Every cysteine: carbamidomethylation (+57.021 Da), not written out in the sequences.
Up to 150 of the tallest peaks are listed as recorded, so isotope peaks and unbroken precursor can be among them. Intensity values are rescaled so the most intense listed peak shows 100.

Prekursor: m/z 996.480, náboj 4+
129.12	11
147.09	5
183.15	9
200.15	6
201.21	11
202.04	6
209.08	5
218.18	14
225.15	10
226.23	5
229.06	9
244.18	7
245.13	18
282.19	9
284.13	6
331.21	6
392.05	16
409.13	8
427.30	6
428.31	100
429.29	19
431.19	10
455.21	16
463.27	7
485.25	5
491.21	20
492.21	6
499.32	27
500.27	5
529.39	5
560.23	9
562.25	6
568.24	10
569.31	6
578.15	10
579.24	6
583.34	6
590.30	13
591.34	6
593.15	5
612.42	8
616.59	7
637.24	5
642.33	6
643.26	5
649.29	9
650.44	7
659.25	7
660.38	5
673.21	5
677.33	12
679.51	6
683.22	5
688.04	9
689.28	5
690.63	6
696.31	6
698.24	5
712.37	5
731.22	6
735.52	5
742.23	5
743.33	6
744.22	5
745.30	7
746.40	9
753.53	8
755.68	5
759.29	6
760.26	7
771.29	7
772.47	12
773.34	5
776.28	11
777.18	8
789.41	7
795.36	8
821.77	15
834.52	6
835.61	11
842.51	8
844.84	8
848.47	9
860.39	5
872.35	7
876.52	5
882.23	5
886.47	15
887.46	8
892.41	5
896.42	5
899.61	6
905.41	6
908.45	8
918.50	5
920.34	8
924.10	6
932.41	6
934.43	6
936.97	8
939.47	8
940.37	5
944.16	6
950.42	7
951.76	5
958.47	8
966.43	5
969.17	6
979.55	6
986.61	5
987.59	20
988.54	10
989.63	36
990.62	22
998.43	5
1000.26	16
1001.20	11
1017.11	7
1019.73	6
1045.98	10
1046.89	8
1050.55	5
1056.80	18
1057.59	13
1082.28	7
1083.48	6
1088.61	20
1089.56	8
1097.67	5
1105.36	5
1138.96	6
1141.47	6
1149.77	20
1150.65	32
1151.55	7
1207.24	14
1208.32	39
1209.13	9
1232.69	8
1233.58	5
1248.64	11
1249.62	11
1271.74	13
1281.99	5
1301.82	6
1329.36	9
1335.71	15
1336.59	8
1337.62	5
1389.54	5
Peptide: DAPM(ox)FVVGVNENEYKPELDIVSNASCTTNCLAPLAK
Probability: 98%
Also possible: none close
Formula: C171H272N44O59S3 | Calculated monoisotopic mass: 3981.8798 Da | Backbone bonds with an ion: 19 of 35 | Residues whose order the peaks leave open: D1-P3, G8-V9, N10-E11, N12-A24
Labelled peaks: y1-H2O (129.12); y1 (147.09); y2-H2O (200.15); y2 (218.18); b3 (284.13); y3 (331.21); y4 (428.31); y4 iso1 (429.29); b4 (431.19); y5 (499.32); y5 iso1 (500.27); b5-H2O (560.23); b5 (578.15); y6 (612.42); a6 (649.29); b6 (677.33); y7 (772.47); y7 iso1 (773.34); b7 (776.28); y8 (886.47); y8 iso1 (887.46); b9 (932.41); y25+++ (936.97); y9 (987.59); y9 iso1 (988.54); y10 (1088.61); y10 iso1 (1089.56); y11 (1248.64); y11 iso1 (1249.62); y12 (1335.71); y12 iso1 (1336.59)

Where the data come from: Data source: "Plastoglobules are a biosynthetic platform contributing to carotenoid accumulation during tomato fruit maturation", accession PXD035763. In terms of species, the sample is from Solanum lycopersicum. Experimental condition: strain: Micro-Tom; material: fruit plastoglobules. The peptides come from proteins digested with trypsin. For these measurements the instrument was Orbitrap Exploris 480. Fragment m/z values are accurate only to about 0.5.